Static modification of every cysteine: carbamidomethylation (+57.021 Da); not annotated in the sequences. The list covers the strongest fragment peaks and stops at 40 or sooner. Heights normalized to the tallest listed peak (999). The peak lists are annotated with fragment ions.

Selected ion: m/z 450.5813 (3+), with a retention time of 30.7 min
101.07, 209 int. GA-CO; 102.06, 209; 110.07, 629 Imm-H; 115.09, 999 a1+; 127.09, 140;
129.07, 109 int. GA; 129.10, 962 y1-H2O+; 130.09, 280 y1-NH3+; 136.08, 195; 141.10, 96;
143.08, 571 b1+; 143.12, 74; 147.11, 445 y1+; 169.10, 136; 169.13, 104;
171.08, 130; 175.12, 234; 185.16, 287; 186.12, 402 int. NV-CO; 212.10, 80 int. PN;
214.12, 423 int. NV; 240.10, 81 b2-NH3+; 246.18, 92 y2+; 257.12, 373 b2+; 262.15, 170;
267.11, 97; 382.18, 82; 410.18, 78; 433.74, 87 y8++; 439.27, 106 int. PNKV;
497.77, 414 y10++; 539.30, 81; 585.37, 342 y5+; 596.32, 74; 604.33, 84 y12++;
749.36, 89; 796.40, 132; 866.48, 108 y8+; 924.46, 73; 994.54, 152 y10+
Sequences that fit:
#1 [+43.0058]-VNVGAGSHPNKVK, probability 99%
Theoretical neutral mass: 1348.7211 Da
Precursor error: +0.7 ppm
Matched intensity: 74%
Protein match: Filamin-A (FLNA, P21333)
Protein's organism: Homo sapiens

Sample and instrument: In terms of species, the sample is from Homo sapiens. Proteolysis: trypsin. The data were collected using HCD fragmentation.